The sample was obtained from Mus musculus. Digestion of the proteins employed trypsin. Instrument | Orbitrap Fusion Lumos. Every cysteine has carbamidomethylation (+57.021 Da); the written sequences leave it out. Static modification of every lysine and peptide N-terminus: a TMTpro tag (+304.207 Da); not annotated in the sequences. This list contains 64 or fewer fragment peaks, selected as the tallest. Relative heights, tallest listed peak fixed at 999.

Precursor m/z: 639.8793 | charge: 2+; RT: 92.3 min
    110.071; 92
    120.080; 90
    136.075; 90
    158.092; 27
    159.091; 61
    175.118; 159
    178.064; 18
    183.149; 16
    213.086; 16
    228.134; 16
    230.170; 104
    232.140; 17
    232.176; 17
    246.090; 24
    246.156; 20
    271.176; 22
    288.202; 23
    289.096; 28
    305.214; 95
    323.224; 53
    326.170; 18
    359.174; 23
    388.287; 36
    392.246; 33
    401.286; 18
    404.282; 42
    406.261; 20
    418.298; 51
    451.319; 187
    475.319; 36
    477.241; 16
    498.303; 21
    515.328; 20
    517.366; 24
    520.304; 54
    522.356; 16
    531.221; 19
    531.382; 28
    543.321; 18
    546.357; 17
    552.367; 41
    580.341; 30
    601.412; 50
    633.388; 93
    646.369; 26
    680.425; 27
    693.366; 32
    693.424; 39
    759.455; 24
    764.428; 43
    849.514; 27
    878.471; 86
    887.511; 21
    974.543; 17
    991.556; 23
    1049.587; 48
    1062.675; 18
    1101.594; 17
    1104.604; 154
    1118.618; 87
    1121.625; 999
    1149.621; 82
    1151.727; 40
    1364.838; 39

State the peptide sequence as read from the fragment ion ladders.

A precursor at m/z 639.8793 with charge 2+ means a neutral mass of 1277.744 Da.

y series, read from the C-terminus, starting from water plus a proton (19.018):
y1 175.118: +156.100 = R
y2 288.202: +113.084 = L/I
y3 401.286: +113.084 = L/I
y4 515.328: +114.042 = N
y5 646.369: +131.041 = M
y6 759.455: +113.086 = L/I
y7 887.511: +128.056 = Q
Subtracting the last y ion from MH+: 391.24 = S with the terminal +304.21

b-ion series, N-terminus onward, starting at 1.007 (a proton):
b1 392.246: +391.239 = S with the terminal +304.21
b2 520.304: +128.058 = Q
b3 633.388: +113.084 = L/I
b4 764.428: +131.040 = M
b5 878.471: +114.043 = N
b6 991.556: +113.085 = L/I
Going from the last b ion to the whole peptide (MH+ minus water): 269.18 = possibly L/I + R (order not shown)

The spectrum is assigned to SQLMNLIR, calculated mass 1277.745 Da. Caveat: nothing in these steps tells L from I.

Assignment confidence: almost certain, 99%
Fragment ions: 175.118 -> y1 +R; 288.202 -> y2 +I; 401.286 -> y3 +L; 515.328 -> y4 +N; 646.369 -> y5 +M; 759.455 -> y6 +L; 887.511 -> y7 +Q; 392.246 -> b1 +S; 520.304 -> b2 +Q; 633.388 -> b3 +L; 764.428 -> b4 +M; 878.471 -> b5 +N; 991.556 -> b6 +L; 158.092 -> y1-NH3; 271.176 -> y2-NH3; 498.303 -> y4-NH3; 305.214 -> intact tag